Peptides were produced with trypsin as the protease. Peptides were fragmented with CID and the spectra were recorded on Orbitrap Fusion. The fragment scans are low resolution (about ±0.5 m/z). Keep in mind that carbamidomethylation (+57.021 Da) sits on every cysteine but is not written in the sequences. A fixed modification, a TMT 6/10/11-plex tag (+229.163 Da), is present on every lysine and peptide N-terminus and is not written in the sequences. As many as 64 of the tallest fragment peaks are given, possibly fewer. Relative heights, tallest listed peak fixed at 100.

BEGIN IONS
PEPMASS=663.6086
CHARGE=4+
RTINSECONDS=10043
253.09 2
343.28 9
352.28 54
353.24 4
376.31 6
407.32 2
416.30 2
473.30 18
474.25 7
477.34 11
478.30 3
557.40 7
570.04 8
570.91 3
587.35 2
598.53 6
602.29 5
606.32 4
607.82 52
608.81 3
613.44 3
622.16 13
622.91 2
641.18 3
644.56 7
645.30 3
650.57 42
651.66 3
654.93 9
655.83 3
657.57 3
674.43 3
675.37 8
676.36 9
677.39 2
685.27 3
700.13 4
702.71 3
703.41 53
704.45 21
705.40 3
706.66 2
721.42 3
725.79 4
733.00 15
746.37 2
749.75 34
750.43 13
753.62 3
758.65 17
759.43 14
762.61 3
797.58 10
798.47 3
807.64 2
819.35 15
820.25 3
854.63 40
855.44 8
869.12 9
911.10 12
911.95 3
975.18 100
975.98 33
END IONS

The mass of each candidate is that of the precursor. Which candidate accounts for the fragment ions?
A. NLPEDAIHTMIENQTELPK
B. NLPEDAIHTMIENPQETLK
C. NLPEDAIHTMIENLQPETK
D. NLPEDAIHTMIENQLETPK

C; NLPEDAIHTMIENLQPETK. Matches among the b and y ions: 11 for A, 10 for B, 17 for C and 14 for D.

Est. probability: 99%
Peak annotations: y4++ at 352.28; y1+ at 376.31; y2+ at 477.34; y2+ iso1 at 478.30; y3+ at 606.32; b10++ at 676.36; y4+ at 703.41; y4+ iso1 at 704.45; b11++ at 733.00; b12++ at 797.58; b13++ at 854.63; b14++ at 911.10; b15++ at 975.18